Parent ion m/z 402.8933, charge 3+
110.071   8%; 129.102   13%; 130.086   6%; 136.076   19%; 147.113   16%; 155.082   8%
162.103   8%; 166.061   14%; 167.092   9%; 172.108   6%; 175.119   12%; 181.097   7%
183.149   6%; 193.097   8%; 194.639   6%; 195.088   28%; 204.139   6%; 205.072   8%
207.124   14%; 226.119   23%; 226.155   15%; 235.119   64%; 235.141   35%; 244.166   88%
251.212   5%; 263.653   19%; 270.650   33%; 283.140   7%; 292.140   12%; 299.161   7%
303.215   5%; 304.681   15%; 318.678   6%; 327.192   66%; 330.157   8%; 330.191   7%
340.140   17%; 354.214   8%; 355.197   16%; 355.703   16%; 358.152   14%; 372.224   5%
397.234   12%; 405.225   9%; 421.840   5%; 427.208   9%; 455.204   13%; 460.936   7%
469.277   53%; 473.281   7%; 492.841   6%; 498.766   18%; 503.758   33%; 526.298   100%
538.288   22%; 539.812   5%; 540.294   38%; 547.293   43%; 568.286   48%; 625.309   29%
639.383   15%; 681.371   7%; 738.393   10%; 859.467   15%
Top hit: LPHGYLGPQPK (prob. 0.99)
PTMs: none
Mass error: +2.0 ppm
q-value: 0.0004
Residues the ladder does not order: none
Assignments: 526.298 y5, 244.166 y2, 235.119 internal PH, 469.277 y4, 568.286 b5, 547.293 y10^2+, 540.294 a5, 235.141 y4^2+, 625.309 internal PHGYLG, 195.088 internal HG, 226.119 internal PQ, 136.076 Imm-Y, 263.653 y5^2+, 498.766 y9^2+, 355.197 y3-17, 147.113 y1, 859.467 y8, 226.155 y2-18, 639.383 y6, 358.152 internal HGY, 207.124 internal PH-28, 455.204 internal PHGY, 129.102 y1-18, 292.140 internal PHG, 738.393 b7, 405.225 b4, 167.092 internal HG-28, 354.214 y3-18, 110.071 Imm-H, 155.082 internal GP, 283.140 internal GPQ, 330.191 b3-18, 681.371 b6, 183.149 a2, 130.086 y1-17, 372.224 y3

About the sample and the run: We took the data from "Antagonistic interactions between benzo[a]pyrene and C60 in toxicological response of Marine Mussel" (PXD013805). Biological source: Mytilus galloprovincialis. Conditions of this sample: material: digestive gland. enzyme=trypsin. The measurements were made on LTQ Orbitrap Velos.